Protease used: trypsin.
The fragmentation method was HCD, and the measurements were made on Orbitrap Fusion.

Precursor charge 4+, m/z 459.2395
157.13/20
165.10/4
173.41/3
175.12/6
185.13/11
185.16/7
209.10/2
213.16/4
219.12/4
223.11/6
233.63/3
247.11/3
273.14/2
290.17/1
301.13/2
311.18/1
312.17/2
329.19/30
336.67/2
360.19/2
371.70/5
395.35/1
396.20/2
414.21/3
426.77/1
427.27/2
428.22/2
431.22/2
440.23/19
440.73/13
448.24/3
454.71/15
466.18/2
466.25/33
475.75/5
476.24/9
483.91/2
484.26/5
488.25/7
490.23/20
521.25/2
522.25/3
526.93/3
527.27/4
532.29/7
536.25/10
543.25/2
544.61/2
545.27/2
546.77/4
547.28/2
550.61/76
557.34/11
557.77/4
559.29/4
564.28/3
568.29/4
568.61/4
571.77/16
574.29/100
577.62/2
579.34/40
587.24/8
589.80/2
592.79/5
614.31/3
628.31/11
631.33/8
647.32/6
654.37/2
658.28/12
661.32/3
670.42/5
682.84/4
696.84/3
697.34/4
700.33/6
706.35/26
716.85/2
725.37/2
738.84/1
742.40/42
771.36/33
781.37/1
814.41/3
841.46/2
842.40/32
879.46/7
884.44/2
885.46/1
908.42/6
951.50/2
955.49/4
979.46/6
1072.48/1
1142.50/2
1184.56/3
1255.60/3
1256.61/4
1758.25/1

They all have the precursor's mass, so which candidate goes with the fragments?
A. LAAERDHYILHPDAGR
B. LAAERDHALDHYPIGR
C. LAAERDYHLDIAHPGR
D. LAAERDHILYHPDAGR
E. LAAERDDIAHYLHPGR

Option E. Count of matched b and y ions: 9 for A, 13 for B, 15 for C, 9 for D and 27 for E.

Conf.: 99%
Fragment ions: a2 at 157.13, y3 2+ at 165.10, y1 at 175.12, b2 at 185.13, int. AH at 209.10, y4 2+ at 233.63, int. HY-CO at 273.14, y5 2+ at 290.17, int. HY at 301.13, y3-H2O at 311.18, y3-NH3 at 312.17, y3 at 329.19, y6 2+ at 371.70, int. HYL at 414.21, int. AAER at 428.22, y7 2+ at 440.23, y4 at 466.25, y8 2+ at 475.75, y12 3+ at 483.91, y13 3+ at 526.93, y13 3+ M+1 at 527.27, y9 2+ at 532.29, b10 2+ at 546.77, y14 3+ at 550.61, y15 3+ at 574.29, y5 at 579.34, y10 2+ at 589.80, b11 2+ at 628.31, y11 2+ at 647.32, y12-NH3 2+ at 716.85, y12 2+ at 725.37, y6 at 742.40, b7 at 771.36, y13-NH3 2+ at 781.37, y7 at 879.46, b8 at 884.44, b9 at 955.49, b11 at 1255.60, b11 M+1 at 1256.61